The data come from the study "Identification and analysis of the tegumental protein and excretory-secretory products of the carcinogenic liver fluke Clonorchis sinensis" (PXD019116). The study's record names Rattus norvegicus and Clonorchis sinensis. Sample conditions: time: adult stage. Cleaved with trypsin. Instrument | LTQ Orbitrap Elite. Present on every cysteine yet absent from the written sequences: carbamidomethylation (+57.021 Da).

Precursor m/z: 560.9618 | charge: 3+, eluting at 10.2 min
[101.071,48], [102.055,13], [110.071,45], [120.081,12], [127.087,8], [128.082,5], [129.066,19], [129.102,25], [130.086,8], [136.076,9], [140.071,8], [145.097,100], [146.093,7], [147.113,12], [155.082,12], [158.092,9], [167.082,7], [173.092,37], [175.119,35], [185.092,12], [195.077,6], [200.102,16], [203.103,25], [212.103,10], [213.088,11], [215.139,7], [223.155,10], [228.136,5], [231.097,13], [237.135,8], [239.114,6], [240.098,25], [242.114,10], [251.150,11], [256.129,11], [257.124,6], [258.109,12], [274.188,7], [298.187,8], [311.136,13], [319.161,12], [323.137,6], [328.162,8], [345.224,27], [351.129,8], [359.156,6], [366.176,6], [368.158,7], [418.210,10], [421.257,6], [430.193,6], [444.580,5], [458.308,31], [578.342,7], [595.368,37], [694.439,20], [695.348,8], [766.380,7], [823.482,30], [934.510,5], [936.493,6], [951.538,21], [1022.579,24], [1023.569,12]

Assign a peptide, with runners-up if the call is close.
TATEQQAQEVHLAVR
ID confidence: 99%
Close rivals: none

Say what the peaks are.
101.07: imm. Q
102.06: imm. E
110.07: imm. H
145.10: a2
155.08: b2-H2O
158.09: y1-NH3
173.09: b2
175.12: y1
200.10: QA internal
203.10: TE-CO internal
213.09: TE-H2O internal
223.16: HL-CO internal
231.10: TE internal
237.14: VH internal
240.10: EQ-H2O internal
251.15: HL internal
256.13: b3-H2O
257.12: QQ internal
258.11: EQ internal
274.19: y2
298.19: y5++
328.16: QQA internal
345.22: y3
359.16: TEQ internal
366.18: EVH internal
421.26: VHLA internal
430.19: ATEQ internal
458.31: y4
578.34: y5-NH3
595.37: y5
694.44: y6
695.35: b13-H2O++
823.48: y7
934.51: y8-NH3
951.54: y8
1022.58: y9

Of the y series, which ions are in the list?
y1, y2, y3, y4, y5, y6, y7, y8 and y9.

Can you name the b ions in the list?
b2.

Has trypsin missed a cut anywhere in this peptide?
Missed cleavages: none.